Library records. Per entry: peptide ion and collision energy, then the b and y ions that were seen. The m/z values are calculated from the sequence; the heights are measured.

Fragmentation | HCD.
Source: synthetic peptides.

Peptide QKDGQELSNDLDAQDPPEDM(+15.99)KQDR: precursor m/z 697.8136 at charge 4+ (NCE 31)
175.119	5 y1
257.161	1 b2
279.138	1 b5 2+
290.146	1 y2
313.140	1 y7 3+
343.659	1 b6 2+
347.171	2 y5 2+
372.188	1 b3
377.841	1 y9 3+
400.201	1 b7 2+
404.685	1 y6 2+
416.184	1 y10 3+
418.204	2 y3
429.209	1 b4
443.717	1 b8 2+
458.870	1 y11 3+
469.206	1 y7 2+
500.738	1 b9 2+
517.732	10 y8 2+
546.299	1 y4
557.268	5 b5
558.252	6 b10 2+
566.259	100 y9 2+
623.772	4 y10 2+
672.307	1 b12 2+
686.310	4 b6
687.801	2 y11 2+
693.335	4 y5
707.826	1 b13 2+
723.320	7 y12 2+
780.833	9 y13 2+
787.348	1 y20 3+
799.394	2 b7
808.362	3 y6
829.369	1 b15 2+
837.375	3 y14 2+
886.427	1 b8
894.889	1 y15 2+
937.404	1 y7
951.910	2 y16 2+
995.426	2 y17 2+
1000.469	1 b9
1034.457	5 y8
1115.496	2 b10
1116.490	1 y19 2+
1131.510	15 y9
1246.537	2 y10
1343.607	1 b12
1374.595	1 y11
1445.633	1 y12

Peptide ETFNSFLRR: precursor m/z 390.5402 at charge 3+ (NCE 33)
166.114	1 y2 2+
175.119	26 y1
222.656	2 y3 2+
296.190	9 y4 2+
339.706	46 y5 2+
396.727	100 y6 2+
444.304	3 y3
470.262	93 y7 2+
520.785	16 y8 2+
591.373	3 y4
678.405	4 y5
792.448	3 y6

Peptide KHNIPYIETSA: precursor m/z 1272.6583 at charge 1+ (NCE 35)
177.087	3 y2
266.161	49 b2
278.135	4 y3
380.204	29 b3
407.177	3 y4
493.288	100 b4
520.261	6 y5
590.341	4 b5
683.325	1 y6
753.404	20 b6
780.377	51 y7
866.488	19 b7
893.461	9 y8
995.531	13 b8
1096.579	4 b9
1144.563	9 y10
1183.611	4 b10